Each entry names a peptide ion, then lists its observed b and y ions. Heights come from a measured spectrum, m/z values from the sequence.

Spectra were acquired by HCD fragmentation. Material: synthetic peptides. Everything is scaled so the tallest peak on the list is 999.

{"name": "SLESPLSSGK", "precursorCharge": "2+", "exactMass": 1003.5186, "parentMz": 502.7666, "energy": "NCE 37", "masses": [804.410, 675.367, 588.335, 514.251, 491.282, 417.198, 378.198, 338.187, 330.166, 294.671, 291.166, 204.134, 201.123, 147.113], "heights": [579, 591, 999, 22, 170, 9, 880, 5, 100, 180, 453, 180, 754, 76], "label": ["y8+", "y7+", "y6+", "b5+", "y5+", "b4+", "y4+", "y7++", "b3+", "y6++", "y3+", "y2+", "b2+", "y1+"]}

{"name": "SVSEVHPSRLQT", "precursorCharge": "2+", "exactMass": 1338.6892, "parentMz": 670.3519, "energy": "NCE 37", "masses": [1153.596, 1092.580, 1066.564, 979.496, 937.521, 838.453, 701.394, 639.310, 626.836, 610.823, 604.341, 577.302, 546.793, 533.786, 517.309, 502.251, 490.251, 469.264, 419.730, 403.182, 351.201, 274.140, 248.124, 187.108, 120.066], "heights": [131, 6, 40, 6, 106, 357, 999, 25, 6, 17, 50, 48, 3, 7, 14, 26, 13, 10, 103, 107, 23, 77, 8, 180, 9], "label": ["y10+", "b10+", "y9+", "b9+", "y8+", "y7+", "y6+", "b6+", "y11++", "b11++", "y5+", "y10++", "b10++", "y9++", "y4+", "b5+", "b9++", "y8++", "y7++", "b4+", "y6++", "b3+", "y2+", "b2+", "y1+"]}

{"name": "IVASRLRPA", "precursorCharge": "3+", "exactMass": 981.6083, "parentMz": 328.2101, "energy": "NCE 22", "masses": [456.293, 435.269, 385.735, 371.229, 350.217, 343.209, 306.701, 264.169, 213.160, 187.108], "heights": [6, 999, 873, 1, 32, 2, 1, 1, 30, 12], "label": ["y4+", "y8++", "y7++", "b4+", "y6++", "y3+", "y5++", "b5++", "b2+", "y2+"]}

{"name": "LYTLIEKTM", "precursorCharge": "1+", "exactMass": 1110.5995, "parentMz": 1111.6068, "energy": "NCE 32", "masses": [962.556, 734.412, 733.413, 621.328, 604.370, 508.244, 491.286, 379.201, 378.202, 277.155], "heights": [212, 65, 58, 91, 182, 177, 421, 261, 999, 344], "label": ["b8+", "y6+", "b6+", "y5+", "b5+", "y4+", "b4+", "y3+", "b3+", "b2+"]}

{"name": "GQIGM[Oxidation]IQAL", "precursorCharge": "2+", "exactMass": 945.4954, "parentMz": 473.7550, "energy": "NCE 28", "masses": [815.408, 761.423, 744.371, 616.312, 503.228, 444.282, 331.198, 299.171, 203.139, 186.087, 132.102], "heights": [188, 68, 108, 88, 250, 74, 131, 101, 478, 797, 999], "label": ["b8+", "y7+", "b7+", "b6+", "b5+", "y4+", "y3+", "b3+", "y2+", "b2+", "y1+"]}

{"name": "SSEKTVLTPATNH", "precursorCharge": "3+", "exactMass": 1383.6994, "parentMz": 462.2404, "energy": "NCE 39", "masses": [846.457, 745.409, 640.305, 632.325, 615.322, 541.304, 539.257, 533.257, 442.204, 432.209, 423.732, 371.167, 320.656, 304.114, 267.132, 175.071, 156.077], "heights": [5, 50, 26, 175, 51, 9, 436, 205, 452, 125, 11, 337, 12, 46, 4, 123, 999], "label": ["b8+", "b7+", "y6+", "b6+", "b12++", "y10++", "y5+", "b5+", "y4+", "b4+", "b8++", "y3+", "y6++", "b3+", "b5++", "b2+", "y1+"]}

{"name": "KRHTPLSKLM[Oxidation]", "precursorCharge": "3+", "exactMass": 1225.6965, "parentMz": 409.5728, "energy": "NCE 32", "masses": [704.401, 607.348, 531.333, 523.310, 494.264, 422.262, 407.232, 367.227, 352.704, 285.203, 279.137, 262.159, 211.635, 166.053], "heights": [505, 613, 138, 225, 999, 171, 167, 64, 805, 120, 378, 212, 170, 536], "label": ["y6+", "y5+", "b9++", "b4+", "y4+", "b3+", "y3+", "b6++", "y6++", "b2+", "y2+", "b4++", "b3++", "y1+"]}

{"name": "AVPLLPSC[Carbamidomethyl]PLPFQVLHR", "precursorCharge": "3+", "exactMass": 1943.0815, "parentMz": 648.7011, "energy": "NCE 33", "masses": [1450.762, 1353.710, 1266.678, 1106.647, 1009.594, 896.510, 887.495, 799.457, 782.427, 725.885, 677.358, 652.389, 633.842, 553.827, 524.330, 494.334, 448.759, 425.262, 400.232, 312.178, 268.166, 175.119, 171.113], "heights": [69, 39, 15, 337, 43, 999, 14, 84, 150, 391, 34, 121, 89, 42, 77, 14, 185, 83, 15, 45, 18, 93, 61], "label": ["y12+", "y11+", "y10+", "y9+", "y8+", "y7+", "y15++", "y6+", "y13++", "y12++", "y11++", "y5+", "y10++", "y9++", "y4+", "b5+", "y7++", "y3+", "y6++", "y2+", "b3+", "y1+", "b2+"]}

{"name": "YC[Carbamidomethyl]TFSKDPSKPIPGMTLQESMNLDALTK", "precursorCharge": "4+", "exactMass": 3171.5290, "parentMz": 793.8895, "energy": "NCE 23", "masses": [1249.609, 1134.537, 1121.551, 1091.021, 1026.500, 992.508, 975.799, 962.471, 905.929, 905.476, 855.405, 789.885, 774.436, 732.374, 727.683, 712.848, 660.393, 625.308, 547.309, 324.101, 248.160, 147.113], "heights": [328, 509, 628, 207, 449, 999, 189, 484, 590, 330, 678, 925, 602, 200, 371, 249, 394, 224, 300, 405, 316, 380], "label": ["y11+", "b20++", "y10+", "b19++", "b18++", "y9+", "b26+++", "b17++", "b16++", "y8+", "b15++", "b14++", "y7+", "y13++", "b19+++", "b12++", "y6+", "y11++", "y5+", "b2+", "y2+", "y1+"]}

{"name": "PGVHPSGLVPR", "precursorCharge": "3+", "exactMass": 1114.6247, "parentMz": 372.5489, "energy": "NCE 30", "masses": [745.399, 725.430, 632.315, 628.378, 541.346, 509.793, 484.324, 431.748, 422.737, 391.209, 373.203, 371.240, 363.219, 316.661, 288.150, 272.172, 254.150, 196.108, 175.119, 155.081], "heights": [67, 807, 42, 999, 718, 186, 100, 120, 135, 383, 208, 200, 651, 39, 60, 372, 87, 84, 185, 108], "label": ["b8+", "y7+", "b7+", "y6+", "y5+", "y10++", "y4+", "y8++", "b9++", "b4+", "b8++", "y3+", "y7++", "b7++", "b6++", "y2+", "b3+", "b4++", "y1+", "b2+"]}